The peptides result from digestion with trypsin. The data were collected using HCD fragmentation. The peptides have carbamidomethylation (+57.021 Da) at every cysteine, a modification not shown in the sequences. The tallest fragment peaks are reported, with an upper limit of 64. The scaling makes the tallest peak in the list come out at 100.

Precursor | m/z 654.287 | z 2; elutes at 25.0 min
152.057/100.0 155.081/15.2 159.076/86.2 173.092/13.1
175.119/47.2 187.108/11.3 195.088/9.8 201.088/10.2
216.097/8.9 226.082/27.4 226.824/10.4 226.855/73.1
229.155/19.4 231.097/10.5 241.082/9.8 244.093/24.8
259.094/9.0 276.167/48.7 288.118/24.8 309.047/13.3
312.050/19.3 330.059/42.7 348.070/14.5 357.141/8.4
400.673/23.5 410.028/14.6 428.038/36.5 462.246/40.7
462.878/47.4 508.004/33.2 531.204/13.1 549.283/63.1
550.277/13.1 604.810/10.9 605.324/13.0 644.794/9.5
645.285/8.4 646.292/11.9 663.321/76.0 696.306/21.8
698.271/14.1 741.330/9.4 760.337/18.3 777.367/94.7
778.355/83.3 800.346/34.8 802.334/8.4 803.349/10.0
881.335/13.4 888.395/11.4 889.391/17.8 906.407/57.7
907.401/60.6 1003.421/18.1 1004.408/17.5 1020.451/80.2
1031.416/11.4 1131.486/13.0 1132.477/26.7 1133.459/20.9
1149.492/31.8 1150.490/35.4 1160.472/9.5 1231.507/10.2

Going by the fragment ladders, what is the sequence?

The 2+ precursor ion, m/z 654.287, has neutral mass 1306.559 Da.

The y series is read from the C-terminus and starts from water plus a proton (19.018):
y1 175.119: +156.101 = R
y2 276.167: +101.048 = T
y3 462.246: +186.079 = W
y4 549.283: +87.037 = S
y5 663.321: +114.038 = N
y6 777.367: +114.046 = N
y7 906.407: +129.040 = E
y8 1020.451: +114.044 = N
y9 1149.492: +129.041 = E
Going from the last y ion to the whole peptide (MH+): 158.07 = a mass that would fit A + S, or G + T

Start at 1.007 (a proton) and follow the b series from the N-terminus:
b2 159.076: +158.069 = a mass that would fit A + S, or G + T
b3 288.118: +129.042 = E
b5 531.204: +243.086 = a mass that would fit D + Q, or E + N, or G + W
b? 1133.459: +602.255 = an unresolved gap
Spacing between the final b ion and MH+ minus water: 156.10 = R

Partial sequence: [158.069 Da]ENENNSWTR.

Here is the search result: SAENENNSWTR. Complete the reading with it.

158.069: SA, 158.069 by calculation
The whole peptide comes to 1306.554 Da, against 1306.559 measured.

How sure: 0.99
Matched peaks: 159.076 = b2; 173.092 = internal-AE-28; 175.119 = y1; 201.088 = internal-AE; 216.097 = internal-EN-28; 226.082 = internal-EN-18; 244.093 = internal-EN; 276.167 = y2; 288.118 = b3; 462.246 = y3; 531.204 = b5; 549.283 = y4; 645.285 = precursor-18^2+; 646.292 = y5-17; 663.321 = y5; 760.337 = y6-17; 777.367 = y6; 888.395 = y7-18; 906.407 = y7; 1003.421 = y8-17; 1020.451 = y8; 1131.486 = y9-18; 1132.477 = y9-17; 1133.459 = b10; 1149.492 = y9; 1150.490 = y9 iso1